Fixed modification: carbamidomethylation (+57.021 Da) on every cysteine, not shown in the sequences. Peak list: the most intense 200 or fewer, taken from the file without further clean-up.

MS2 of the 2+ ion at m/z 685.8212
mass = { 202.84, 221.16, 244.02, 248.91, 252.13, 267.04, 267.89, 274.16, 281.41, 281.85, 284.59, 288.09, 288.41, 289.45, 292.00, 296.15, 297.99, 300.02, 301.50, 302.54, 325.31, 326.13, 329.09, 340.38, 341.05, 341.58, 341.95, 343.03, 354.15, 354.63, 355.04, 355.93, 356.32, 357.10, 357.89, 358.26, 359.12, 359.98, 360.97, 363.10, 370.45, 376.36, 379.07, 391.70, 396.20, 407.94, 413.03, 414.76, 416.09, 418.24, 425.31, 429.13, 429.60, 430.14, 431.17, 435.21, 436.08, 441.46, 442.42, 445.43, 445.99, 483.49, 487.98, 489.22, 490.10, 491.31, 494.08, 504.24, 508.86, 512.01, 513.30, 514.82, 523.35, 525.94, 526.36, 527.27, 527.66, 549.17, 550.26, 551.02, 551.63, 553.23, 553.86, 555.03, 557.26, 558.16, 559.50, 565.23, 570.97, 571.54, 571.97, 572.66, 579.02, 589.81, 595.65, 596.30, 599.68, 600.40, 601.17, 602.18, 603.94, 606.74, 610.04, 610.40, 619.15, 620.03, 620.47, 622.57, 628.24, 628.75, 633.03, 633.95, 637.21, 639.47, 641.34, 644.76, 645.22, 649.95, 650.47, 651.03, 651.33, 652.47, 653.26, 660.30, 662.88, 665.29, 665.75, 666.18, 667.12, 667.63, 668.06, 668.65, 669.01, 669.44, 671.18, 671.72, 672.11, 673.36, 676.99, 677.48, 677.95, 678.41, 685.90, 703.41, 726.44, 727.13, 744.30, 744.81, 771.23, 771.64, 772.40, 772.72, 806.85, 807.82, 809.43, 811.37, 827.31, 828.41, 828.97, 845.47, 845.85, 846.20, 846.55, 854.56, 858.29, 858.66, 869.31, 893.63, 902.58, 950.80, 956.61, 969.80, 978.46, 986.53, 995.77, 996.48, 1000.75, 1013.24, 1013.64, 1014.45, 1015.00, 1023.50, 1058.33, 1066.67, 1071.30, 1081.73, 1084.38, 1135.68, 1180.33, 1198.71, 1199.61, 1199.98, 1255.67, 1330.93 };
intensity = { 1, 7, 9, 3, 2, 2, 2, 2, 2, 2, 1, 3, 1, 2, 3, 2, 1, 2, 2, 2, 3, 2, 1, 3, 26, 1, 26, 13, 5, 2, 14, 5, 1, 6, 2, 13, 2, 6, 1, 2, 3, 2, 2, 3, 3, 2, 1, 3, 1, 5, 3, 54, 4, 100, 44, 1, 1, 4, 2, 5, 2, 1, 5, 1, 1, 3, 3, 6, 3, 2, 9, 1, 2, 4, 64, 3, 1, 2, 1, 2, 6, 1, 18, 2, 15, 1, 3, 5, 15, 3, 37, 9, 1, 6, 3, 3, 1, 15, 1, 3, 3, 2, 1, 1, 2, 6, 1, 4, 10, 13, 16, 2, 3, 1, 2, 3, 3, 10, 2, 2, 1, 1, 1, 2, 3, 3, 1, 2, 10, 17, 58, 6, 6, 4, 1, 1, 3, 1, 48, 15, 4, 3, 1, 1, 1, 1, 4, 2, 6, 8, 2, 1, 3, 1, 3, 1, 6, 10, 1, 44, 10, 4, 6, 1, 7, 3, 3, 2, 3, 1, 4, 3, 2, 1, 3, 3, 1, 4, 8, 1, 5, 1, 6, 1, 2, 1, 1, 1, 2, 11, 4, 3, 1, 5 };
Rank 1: QQQQSSGTPAGQGP - 99%
Explained intensity: 25%; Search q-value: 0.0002; Order not fixed by the main ion series: S6-T8, G11-Q12, G13-P14
Marked peaks: 358.26 (y4), 359.12 (y4 13C), 429.13 (y5), 513.30 (b4), 526.36 (y6), 527.27 (y6 13C), 600.40 (b5), 676.99 (p-H2O²⁺), 771.64 (y9), 828.41 (b8-NH3), 845.47 (b8), 996.48 (b10-NH3), 1013.64 (b10), 1014.45 (b10 13C), 1198.71 (b12), 1199.61 (b12 13C)

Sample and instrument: The sample analysed here came from Arabidopsis thaliana. Sample details: strain: Col-0; material: seedlings; time: 12 days growth; extract: Strep-Tactin affinity purification of TST-AGO1 complexes. The proteins were cleaved with trypsin. Data were collected with CID fragmentation on Orbitrap Fusion. Fragments were measured at unit resolution, so match them within 0.5 m/z.